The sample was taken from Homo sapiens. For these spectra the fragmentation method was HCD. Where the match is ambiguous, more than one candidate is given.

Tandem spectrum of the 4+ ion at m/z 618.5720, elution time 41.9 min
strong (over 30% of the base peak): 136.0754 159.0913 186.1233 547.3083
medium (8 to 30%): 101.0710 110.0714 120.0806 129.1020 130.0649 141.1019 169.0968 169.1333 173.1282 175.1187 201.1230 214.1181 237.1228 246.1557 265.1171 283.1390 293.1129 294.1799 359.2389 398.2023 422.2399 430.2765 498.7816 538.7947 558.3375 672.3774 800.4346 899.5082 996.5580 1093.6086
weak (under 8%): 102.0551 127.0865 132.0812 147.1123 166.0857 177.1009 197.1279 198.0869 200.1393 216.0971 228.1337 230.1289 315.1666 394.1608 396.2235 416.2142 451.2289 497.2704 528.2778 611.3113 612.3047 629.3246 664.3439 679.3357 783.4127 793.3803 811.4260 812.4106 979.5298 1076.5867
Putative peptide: NVSINTVTYEWAPPVQNQALAR - 99%
Mods: none
Formula: C110H171N31O34
Calculated monoisotopic mass: 2470.2605 Da
Bonds covered: 13 of 21
Source protein: Testin (TES, Q9UGI8)
Species: Homo sapiens
Precursor neutral mass: 2470.259 Da
Residues the ladder does not order: N1-V2, S3-N5, V7-A12
Marked peaks: {"101.0710": "immonium Q", "102.0551": "immonium E", "136.0754": "immonium Y", "141.1019": "AP-CO internal", "159.0913": "immonium W", "169.0968": "AP internal", "169.1333": "PV-CO internal", "173.1282": "SI-CO internal", "175.1187": "y1+", "186.1233": "a2+", "197.1279": "PV internal", "198.0869": "NT-H2O internal", "200.1393": "IN-CO internal", "201.1230": "SI internal", "214.1181": "b2+", "216.0971": "NT internal", "228.1337": "IN internal", "237.1228": "TY-CO internal", "246.1557": "y2+", "265.1171": "TY internal", "283.1390": "b3-H2O+", "293.1129": "YE internal", "294.1799": "PPV internal", "315.1666": "SIN internal", "359.2389": "y3+", "394.1608": "TYE internal", "396.2235": "b4-H2O+", "416.2142": "SINT internal", "422.2399": "PPVQ internal", "430.2765": "y4+", "498.7816": "y9++", "528.2778": "b5+", "538.7947": "y10-NH3++", "547.3083": "y10++", "558.3375": "y5+", "611.3113": "b6-H2O+", "629.3246": "b6+", "664.3439": "PPVQNQ internal", "672.3774": "y6+", "783.4127": "y7-NH3+", "800.4346": "y7+", "811.4260": "b8-H2O+", "812.4106": "b8-NH3+", "899.5082": "y8+", "979.5298": "y9-NH3+", "996.5580": "y9+", "1076.5867": "y10-NH3+", "1093.6086": "y10+"}